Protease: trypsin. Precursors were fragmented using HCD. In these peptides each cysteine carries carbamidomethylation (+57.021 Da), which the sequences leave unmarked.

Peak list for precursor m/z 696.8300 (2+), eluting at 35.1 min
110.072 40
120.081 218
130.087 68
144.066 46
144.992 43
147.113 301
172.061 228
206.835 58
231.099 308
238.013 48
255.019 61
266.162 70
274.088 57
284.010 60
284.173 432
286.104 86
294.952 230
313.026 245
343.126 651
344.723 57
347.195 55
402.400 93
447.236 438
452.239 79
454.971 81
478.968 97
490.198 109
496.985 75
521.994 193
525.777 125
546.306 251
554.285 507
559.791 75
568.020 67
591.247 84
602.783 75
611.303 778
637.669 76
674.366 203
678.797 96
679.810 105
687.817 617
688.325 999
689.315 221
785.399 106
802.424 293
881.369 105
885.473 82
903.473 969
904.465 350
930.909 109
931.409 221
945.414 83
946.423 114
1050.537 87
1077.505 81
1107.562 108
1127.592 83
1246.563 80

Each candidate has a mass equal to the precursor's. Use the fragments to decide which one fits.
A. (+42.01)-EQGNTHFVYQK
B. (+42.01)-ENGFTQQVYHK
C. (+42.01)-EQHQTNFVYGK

(+42.01)-ENGFTQQVYHK (B).

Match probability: 99%
Interpreted peaks: 110.072: immonium H; 120.081: immonium F; 130.087: y1-NH3; 144.066: a1; 147.113: y1; 172.061: b1; 266.162: y2-H2O; 284.173: y2; 286.104: b2; 343.126: b3; 447.236: y3; 452.239: y7++; 490.198: b4; 525.777: y8++; 546.306: y4; 554.285: y9++; 591.247: b5; 611.303: y10++; 674.366: y5; 688.325: precursor-NH3++; 785.399: y6-NH3; 802.424: y6; 903.473: y7; 946.423: b8; 1050.537: y8; 1107.562: y9; 1246.563: b10